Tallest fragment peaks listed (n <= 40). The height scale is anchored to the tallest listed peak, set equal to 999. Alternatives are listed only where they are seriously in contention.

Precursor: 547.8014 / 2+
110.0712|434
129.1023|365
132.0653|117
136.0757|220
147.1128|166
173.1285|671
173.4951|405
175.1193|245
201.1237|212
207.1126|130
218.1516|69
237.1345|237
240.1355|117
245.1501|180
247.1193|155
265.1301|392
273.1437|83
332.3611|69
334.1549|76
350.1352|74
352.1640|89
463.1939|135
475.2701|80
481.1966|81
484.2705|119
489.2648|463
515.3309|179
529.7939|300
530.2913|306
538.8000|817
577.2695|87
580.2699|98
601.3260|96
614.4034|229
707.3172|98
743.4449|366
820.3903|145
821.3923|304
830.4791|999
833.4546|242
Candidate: (+27.99)-VHSEVVQIR
Match probability: 90%
PTMs: formylation on the N-terminus | Molecular formula: C47H79N15O15 | Monoisotopic mass: 1093.5880 Da | Precursor mass error: +0.2 ppm | Bond coverage: 6 of 8 | Source protein: Ankycorbin (RAI14, Q9P0K7) | Species: Homo sapiens | Measured neutral mass: 1093.588 Da
Marked peaks: Imm-H 110.0712, y1 175.1193, a2 237.1345, b2-H2O 247.1193, b2 265.1301, b3-H2O 334.1549, b3 352.1640, b4-H2O 463.1939, y8-H2O++ 475.2701, b4 481.1966, y8++ 484.2705, y4 515.3309, parent-H2O++ 538.8000, b5 580.2699, y5 614.4034, y6 743.4449, y7 830.4791

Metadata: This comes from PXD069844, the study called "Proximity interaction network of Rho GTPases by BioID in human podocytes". The analysed material came from Homo sapiens. The sample: material: immortalized podocytes, streptavidin pulldown; treatment: BioID bait Rac1; genotype: nucleotide-free mutant. Digest: trypsin. Data acquired on Orbitrap Fusion.